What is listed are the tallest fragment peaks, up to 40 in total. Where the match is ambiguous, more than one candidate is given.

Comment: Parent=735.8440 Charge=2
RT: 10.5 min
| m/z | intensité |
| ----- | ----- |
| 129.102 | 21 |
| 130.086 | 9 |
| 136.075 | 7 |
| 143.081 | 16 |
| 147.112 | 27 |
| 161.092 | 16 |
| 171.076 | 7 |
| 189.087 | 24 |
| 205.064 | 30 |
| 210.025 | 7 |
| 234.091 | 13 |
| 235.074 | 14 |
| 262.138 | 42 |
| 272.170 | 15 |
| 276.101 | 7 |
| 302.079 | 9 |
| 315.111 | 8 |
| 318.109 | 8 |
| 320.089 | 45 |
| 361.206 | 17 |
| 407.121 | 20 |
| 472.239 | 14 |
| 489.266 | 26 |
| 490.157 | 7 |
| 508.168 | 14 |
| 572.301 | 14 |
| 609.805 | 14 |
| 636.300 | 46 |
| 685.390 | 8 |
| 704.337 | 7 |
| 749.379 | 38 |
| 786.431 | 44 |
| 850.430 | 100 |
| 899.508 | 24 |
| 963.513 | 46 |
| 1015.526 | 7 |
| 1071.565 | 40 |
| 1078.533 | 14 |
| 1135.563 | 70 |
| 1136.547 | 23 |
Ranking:
#1 TSM[+15.9949]GDITLM[+15.9949]QVDK (prob. 0.99)
Molecular formula: C59H103N15O24S2; Matched intensity: 83%; Cleavages seen: 11 of 12; Protein: Poly [ADP-ribose] polymerase (DDB_G0286613, Q54LJ4)
Matched peaks:
* 850.430 = y7
* 1135.563 = y10
* 963.513 = y8
* 636.300 = y5
* 320.089 = int. M[+15.9949]GD
* 786.431 = y7-CH4SO
* 262.138 = y2
* 1071.565 = y10-CH4SO
* 749.379 = y6
* 205.064 = int. M[+15.9949]G
* 147.112 = y1
* 489.266 = y4
* 189.087 = b2
* 129.102 = y1-H2O
* 407.121 = int. SM[+15.9949]GD
* 361.206 = y3
* 161.092 = a2
* 235.074 = int. SM[+15.9949]
* 472.239 = y4-NH3
* 572.301 = y5-CH4SO
* 1078.533 = y9
* 508.168 = b5
* 130.086 = y1-NH3
* 318.109 = b3-H2O
* 171.076 = b2-H2O
* 490.157 = b5-H2O
* 276.101 = int. M[+15.9949]Q

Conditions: The study's record names Dictyostelium discoideum and Salmonella enterica subsp. enterica serovar Typhimurium str. 14028S. Sample conditions: fraction: gel slice 2. Peptides were generated by digestion with trypsin. Instrument and fragmentation method: Q Exactive, HCD.